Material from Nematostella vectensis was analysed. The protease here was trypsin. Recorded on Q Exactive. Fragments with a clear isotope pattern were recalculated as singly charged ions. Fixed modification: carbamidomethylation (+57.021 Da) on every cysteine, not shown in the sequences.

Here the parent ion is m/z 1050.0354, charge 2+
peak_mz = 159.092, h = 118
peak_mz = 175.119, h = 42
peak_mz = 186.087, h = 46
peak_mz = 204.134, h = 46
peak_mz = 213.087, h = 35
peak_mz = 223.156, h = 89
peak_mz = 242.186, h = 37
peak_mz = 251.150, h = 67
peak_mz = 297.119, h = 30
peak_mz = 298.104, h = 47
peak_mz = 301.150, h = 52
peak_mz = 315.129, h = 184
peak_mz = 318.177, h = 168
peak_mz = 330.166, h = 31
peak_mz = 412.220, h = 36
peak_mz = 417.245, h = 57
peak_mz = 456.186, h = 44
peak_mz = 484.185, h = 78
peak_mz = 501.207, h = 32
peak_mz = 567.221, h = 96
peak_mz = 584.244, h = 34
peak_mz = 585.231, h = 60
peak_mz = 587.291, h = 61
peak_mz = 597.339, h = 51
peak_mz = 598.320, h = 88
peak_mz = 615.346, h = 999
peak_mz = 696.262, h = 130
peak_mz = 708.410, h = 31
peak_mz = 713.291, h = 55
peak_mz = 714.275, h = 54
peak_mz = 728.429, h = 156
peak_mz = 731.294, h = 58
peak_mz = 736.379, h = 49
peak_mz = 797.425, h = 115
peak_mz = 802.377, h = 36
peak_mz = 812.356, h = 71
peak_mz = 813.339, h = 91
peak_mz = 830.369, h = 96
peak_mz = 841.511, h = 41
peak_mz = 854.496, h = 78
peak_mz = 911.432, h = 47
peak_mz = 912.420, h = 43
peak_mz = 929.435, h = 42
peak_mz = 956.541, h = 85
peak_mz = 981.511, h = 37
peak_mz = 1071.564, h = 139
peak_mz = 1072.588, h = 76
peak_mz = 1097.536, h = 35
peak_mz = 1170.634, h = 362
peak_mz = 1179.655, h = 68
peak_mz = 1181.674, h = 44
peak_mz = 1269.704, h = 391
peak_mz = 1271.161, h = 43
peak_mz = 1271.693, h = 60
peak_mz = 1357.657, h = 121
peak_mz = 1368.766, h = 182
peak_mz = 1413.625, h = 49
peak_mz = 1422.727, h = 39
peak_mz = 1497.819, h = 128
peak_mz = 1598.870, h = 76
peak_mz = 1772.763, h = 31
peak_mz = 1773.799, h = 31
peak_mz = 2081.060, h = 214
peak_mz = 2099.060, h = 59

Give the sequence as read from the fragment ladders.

In neutral form, the 2+ precursor at m/z 1050.0354 has a mass of 2098.056 Da.

y-ion ladder, read starting at the C-terminus, from H2O plus a proton (19.018):
y2 204.134: +185.116 = a gap that could be G + K
y3 318.177: +114.043 = N
y4 417.245: +99.068 = V
y6 615.346: +198.101 = a gap that could be P + T
y7 728.429: +113.083 = L/I
y8 841.511: +113.082 = L/I
y9 956.541: +115.030 = D
y10 1071.564: +115.023 = D
y11 1170.634: +99.070 = V
y12 1269.704: +99.070 = V
y13 1368.766: +99.062 = V
y14 1497.819: +129.053 = E
y15 1598.870: +101.051 = T
Last y ion to whole peptide (MH+): 500.19 = a stretch that the mass alone does not identify

b series, read from the N-terminus, beginning at a proton (1.007):
b2 186.087: +185.080 = a gap that could be A + N, or G + Q
b3 315.129: +129.042 = E
b4 501.207: +186.078 = W
b6 731.294: +230.087 = a gap that could be E + T
b7 830.369: +99.075 = V
b8 929.435: +99.066 = V

These singly charged ions give only part of the sequence: [185.080 Da]EWTEVVVDDLL[198.101 Da]VN[185.116 Da]. L = Leu or Ile.

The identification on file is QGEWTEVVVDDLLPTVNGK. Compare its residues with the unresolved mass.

QG accounts for the 185.080 gap (calc. 185.080).
PT accounts for the 198.101 gap (calc. 198.100).
GK accounts for the 185.116 gap (calc. 185.116).
The whole peptide comes to 2098.058 Da, against 2098.056 measured.

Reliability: firm
Marked peaks:
204.134	y2 +GK
318.177	y3 +N
417.245	y4 +V
615.346	y6 +PT
728.429	y7 +L
841.511	y8 +L
956.541	y9 +D
1071.564	y10 +D
1170.634	y11 +V
1269.704	y12 +V
1368.766	y13 +V
1497.819	y14 +E
1598.870	y15 +T
186.087	b2 +QG
315.129	b3 +E
501.207	b4 +W
731.294	b6 +TE
830.369	b7 +V
929.435	b8 +V
301.150	y3-NH3
597.339	y6-H2O
598.320	y6-NH3
297.119	b3-H2O
298.104	b3-NH3
484.185	b4-NH3
584.244	b5-H2O
585.231	b5-NH3
713.291	b6-H2O
714.275	b6-NH3
812.356	b7-H2O
813.339	b7-NH3
911.432	b8-H2O
802.377	a7
2099.060	prec
330.166	internal TEV
412.220	internal PTVN
159.092	W immonium